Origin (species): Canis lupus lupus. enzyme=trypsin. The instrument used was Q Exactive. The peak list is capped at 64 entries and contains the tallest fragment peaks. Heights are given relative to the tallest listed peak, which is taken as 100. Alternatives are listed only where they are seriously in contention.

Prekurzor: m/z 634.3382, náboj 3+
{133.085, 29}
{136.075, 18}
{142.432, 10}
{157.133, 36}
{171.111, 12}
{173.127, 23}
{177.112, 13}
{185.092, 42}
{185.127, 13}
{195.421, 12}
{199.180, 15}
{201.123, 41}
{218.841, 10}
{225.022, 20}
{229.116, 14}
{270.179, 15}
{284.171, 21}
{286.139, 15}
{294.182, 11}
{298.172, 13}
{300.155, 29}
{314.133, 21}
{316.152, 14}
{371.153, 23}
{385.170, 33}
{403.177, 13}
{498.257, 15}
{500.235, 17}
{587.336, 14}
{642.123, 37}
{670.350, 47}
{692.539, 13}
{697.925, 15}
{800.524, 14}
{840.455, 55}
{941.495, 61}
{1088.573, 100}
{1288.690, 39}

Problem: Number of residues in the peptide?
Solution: 18 residues in total.

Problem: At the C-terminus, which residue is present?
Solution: The residue is lysine (K).

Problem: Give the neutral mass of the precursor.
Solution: Neutral mass = 3 × (m/z − 1.00728) = 1899.993 Da.

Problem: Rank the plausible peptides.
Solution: {"(+42.01)-AALDSLSLFTGLGLSEHK": "99%"}

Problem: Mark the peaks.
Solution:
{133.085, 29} unknown
{136.075, 18} unknown
{142.432, 10} unknown
{157.133, 36} internal AL-CO
{171.111, 12} internal GL
{173.127, 23} internal SL-CO
{177.112, 13} unknown
{185.092, 42} b2
{185.127, 13} internal AL
{195.421, 12} unknown
{199.180, 15} unknown
{201.123, 41} internal SL
{218.841, 10} unknown
{225.022, 20} unknown
{229.116, 14} internal LD
{270.179, 15} a3
{284.171, 21} y2
{286.139, 15} unknown
{294.182, 11} unknown
{298.172, 13} b3
{300.155, 29} internal ALD
{314.133, 21} unknown
{316.152, 14} internal LDS
{371.153, 23} unknown
{385.170, 33} unknown
{403.177, 13} unknown
{498.257, 15} unknown
{500.235, 17} b5
{587.336, 14} unknown
{642.123, 37} unknown
{670.350, 47} y6
{692.539, 13} unknown
{697.925, 15} unknown
{800.524, 14} unknown
{840.455, 55} y8
{941.495, 61} y9
{1088.573, 100} y10
{1288.690, 39} b13

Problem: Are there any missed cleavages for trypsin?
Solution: No missed cleavages.

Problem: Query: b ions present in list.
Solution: b2, b3, b5 and b13.